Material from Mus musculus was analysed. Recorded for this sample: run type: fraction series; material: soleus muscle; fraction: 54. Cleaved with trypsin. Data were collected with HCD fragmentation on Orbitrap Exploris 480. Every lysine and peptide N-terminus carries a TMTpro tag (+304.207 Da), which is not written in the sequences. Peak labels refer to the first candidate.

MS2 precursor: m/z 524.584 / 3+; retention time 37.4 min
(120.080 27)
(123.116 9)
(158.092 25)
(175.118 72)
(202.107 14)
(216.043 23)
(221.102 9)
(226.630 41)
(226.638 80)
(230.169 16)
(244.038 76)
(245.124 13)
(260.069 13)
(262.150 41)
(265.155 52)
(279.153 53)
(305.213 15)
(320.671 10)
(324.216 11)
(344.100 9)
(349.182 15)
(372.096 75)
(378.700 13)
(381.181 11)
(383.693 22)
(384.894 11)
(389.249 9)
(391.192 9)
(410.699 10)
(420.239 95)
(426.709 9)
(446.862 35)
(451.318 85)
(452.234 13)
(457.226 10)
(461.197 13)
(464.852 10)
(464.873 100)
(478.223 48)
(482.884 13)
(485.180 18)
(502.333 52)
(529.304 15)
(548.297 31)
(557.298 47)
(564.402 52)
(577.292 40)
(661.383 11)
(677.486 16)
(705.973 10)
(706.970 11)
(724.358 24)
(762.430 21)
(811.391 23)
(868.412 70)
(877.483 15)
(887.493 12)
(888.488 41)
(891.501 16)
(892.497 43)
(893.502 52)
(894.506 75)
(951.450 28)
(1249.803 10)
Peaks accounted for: 420.239 b1, 175.118 y1, 868.412 y8, 279.153 b2++, 478.223 y4, 557.298 b2, 262.150 y2, 577.292 y5, 951.450 y9-CH4SO, 120.080 imm. F, 158.092 y1-NH3, 724.358 y6, 811.391 y7, 529.304 a2, 305.213 cleaved tag, 245.124 y2-NH3, 461.197 y4-NH3, 381.181 b4++, 391.192 y3
Likeliest peptide: DHM(ox)GSFVSESR - near certain, 99%
Modified residues: oxidation on M3
Calculated monoisotopic mass: 1570.7370 Da
Share of listed intensity explained: 34%
Organism: Mus musculus
Observed mass: 1570.730 Da